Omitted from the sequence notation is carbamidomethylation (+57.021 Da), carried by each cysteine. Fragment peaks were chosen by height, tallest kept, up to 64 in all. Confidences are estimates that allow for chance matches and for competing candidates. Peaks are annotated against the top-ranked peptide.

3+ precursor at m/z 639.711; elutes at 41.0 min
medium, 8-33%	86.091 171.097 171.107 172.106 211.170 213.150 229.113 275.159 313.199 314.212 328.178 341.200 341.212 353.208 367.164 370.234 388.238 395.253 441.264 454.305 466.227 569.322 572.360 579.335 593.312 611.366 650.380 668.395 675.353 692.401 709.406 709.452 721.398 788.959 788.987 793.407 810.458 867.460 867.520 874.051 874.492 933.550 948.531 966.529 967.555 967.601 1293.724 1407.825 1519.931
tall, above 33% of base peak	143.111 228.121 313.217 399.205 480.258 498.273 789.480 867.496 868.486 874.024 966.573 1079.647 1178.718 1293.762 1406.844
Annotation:
m/z 275.16: y3 +GAK
m/z 388.24: y4 +L
m/z 572.36: y6 +AI
m/z 709.45: y7 +H
m/z 810.46: y8 +T
m/z 867.50: y9 +G
m/z 1406.84: y14
m/z 1519.93: y15 +L
m/z 788.99: y16^2 +G
m/z 874.02: y18^2 +GL
m/z 171.11: b2 +AV
m/z 341.21: b4 +GL
m/z 692.40: y7-NH3
m/z 313.22: a4
m/z 1407.83: y14 M+1
Candidate: AVGLGLVDVLIGTHAILGAK, probable, 90%
Theoretical neutral mass: 1916.1459 Da; Intensity explained: 22%; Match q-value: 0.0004; Precursor neutral mass: 1916.111 Da; Order taken from the database: A1-V2, G3-L4, V7-I11, A15-I16, G18-K20

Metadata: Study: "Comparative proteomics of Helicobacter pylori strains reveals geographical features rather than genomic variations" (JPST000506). Conditions of this sample: organism: Helicobacter pylori. The protease used was trypsin.